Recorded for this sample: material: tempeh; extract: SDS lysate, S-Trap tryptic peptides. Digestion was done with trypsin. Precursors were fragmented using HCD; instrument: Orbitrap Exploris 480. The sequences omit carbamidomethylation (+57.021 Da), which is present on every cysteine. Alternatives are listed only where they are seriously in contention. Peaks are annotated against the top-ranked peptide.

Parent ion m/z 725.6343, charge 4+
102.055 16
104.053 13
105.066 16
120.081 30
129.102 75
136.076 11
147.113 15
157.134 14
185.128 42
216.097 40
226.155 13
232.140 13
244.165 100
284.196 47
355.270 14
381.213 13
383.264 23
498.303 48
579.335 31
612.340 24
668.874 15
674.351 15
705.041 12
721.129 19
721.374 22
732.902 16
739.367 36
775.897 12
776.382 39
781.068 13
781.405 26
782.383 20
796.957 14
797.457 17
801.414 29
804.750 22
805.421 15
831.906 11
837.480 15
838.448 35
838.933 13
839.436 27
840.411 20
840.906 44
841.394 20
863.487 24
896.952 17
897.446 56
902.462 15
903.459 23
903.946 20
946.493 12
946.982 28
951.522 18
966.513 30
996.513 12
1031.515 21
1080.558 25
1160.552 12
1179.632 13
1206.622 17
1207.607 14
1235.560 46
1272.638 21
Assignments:
147.11,y_1 +K
244.17,y_2 +P
674.35,y_6
902.46,y_8 +DL
1031.52,y_9 +E
1160.55,y_10 +E
782.38,y_14 2+
838.93,y_15 2+ +I
903.46,y_16 2+ +E
801.41,y_21 3+
498.30,b_4
837.48,b_7 +PEL
966.51,b_8 +E
612.34,b_10 2+ +KE
668.87,b_11 2+ +I
732.90,b_13 2+ +GA
796.96,b_14 2+ +K
705.04,b_18 3+
781.07,b_20 3+ +LD
1206.62,b_21 2+ +A
804.75,b_21 3+
129.10,y_1-H2O
226.16,y_2-H2O
721.13,precursor-H2O 4+
721.37,precursor-NH3 4+
102.06,imm(E)
104.05,imm(M)
120.08,imm(F)
781.41,b_20 3+ isotope
797.46,b_14 2+ isotope
Call: LRIDPELEKEIGAKFEEDLDAMLPK
Confidence in the match: firm
Other contenders: none found
Modifications: none
Elemental formula: C129H211N31O42S
Theoretical neutral mass: 2898.5049 Da
Precursor error: +1.1 ppm
Intensity explained: 46%
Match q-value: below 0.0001
Precursor neutral mass: 2898.508 Da
Order taken from the database: L1-D4, P5-L7, G12-A13, M22-L23